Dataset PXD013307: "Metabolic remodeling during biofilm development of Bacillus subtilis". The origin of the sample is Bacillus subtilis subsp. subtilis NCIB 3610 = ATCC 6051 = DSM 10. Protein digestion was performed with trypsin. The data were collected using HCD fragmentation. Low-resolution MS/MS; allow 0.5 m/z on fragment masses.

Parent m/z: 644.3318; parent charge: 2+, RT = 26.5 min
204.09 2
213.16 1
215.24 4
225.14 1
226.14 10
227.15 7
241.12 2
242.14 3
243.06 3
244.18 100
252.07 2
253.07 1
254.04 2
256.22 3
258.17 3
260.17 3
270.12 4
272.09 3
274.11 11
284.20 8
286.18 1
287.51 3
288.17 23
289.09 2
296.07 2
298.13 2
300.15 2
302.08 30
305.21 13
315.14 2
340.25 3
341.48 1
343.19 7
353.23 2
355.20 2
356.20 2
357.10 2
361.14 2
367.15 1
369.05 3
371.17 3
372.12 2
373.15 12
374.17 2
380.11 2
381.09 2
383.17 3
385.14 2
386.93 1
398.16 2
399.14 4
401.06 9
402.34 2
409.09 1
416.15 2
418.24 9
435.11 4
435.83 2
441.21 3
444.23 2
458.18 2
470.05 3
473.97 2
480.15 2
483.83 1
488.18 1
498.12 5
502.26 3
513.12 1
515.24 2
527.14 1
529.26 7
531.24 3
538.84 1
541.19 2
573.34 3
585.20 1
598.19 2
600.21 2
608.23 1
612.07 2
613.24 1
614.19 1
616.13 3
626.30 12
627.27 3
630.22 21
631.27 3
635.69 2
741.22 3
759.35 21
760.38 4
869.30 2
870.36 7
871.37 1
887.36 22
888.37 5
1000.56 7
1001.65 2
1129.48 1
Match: TGEIQEGAEVVR (99%)
Modified residues: none
Formula: C53H90N16O21
Monoisotopic mass: 1286.6466 Da
Precursor error: +1.9 ppm
Backbone bonds with an ion: 8 of 11
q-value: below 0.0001
Neutral mass: 1286.649 Da
Interpreted peaks:
mz,ion
288.17,b3
887.36,y8
759.35,y7
630.22,y6
373.15,y3
274.11,y2
401.06,b4
1000.56,y9
870.36,y8-NH3
529.26,b5
888.37,y8 iso1
760.38,y7 iso1
270.12,b3-H2O
631.27,y6 iso1
260.17,a3
502.26,y4
573.34,y5
383.17,b4-H2O
444.23,y8++
869.30,y8-H2O
1001.65,y9 iso1
374.17,y3 iso1
871.37,y8-NH3 iso1